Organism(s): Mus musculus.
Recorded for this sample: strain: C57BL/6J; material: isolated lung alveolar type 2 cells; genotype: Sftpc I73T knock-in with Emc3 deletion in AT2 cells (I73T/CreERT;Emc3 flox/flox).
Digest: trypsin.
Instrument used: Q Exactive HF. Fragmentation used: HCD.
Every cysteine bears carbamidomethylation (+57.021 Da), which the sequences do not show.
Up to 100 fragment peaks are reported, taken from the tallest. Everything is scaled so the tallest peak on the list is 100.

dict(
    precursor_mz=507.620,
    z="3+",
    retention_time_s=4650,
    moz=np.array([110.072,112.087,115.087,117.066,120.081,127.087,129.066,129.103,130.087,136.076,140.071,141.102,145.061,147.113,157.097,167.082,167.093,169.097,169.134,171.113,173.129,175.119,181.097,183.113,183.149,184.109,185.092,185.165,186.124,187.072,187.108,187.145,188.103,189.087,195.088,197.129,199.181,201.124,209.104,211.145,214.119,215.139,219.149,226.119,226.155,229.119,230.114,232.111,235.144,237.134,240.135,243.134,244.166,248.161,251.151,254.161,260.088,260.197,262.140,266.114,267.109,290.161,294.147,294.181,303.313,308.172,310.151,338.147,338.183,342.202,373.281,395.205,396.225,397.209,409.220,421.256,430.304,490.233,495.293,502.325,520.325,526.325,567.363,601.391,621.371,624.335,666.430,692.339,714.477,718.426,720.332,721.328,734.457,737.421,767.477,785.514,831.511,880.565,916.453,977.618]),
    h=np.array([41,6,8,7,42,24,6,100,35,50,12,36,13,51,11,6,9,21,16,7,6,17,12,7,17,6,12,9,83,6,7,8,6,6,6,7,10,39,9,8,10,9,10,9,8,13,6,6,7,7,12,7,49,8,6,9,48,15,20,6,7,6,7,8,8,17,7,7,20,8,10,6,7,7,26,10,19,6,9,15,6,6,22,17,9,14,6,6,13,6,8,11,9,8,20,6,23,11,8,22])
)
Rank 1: NVSGDAPLTVHGLLK
Confidence: 99%
Modifications: none
Bonds covered: 10 of 14
Measured neutral mass: 1519.838 Da
Order not fixed by the main ion series: N1-V2, S3-A6
Fragment annotation: 147.113 y1 | 260.197 y2 | 373.281 y3 | 187.145 y3^2+ | 430.304 y4 | 567.363 y5 | 666.430 y6 | 767.477 y7 | 880.565 y8 | 977.618 y9 | 214.119 b2 | 129.103 y1-18 | 130.087 y1-17 | 186.124 a2 | 260.088 int. SGD | 308.172 int. HGL | 338.183 int. TVH | 395.205 int. TVHG | 397.209 int. DAPL | 421.256 int. HGLL | 110.072 immonium H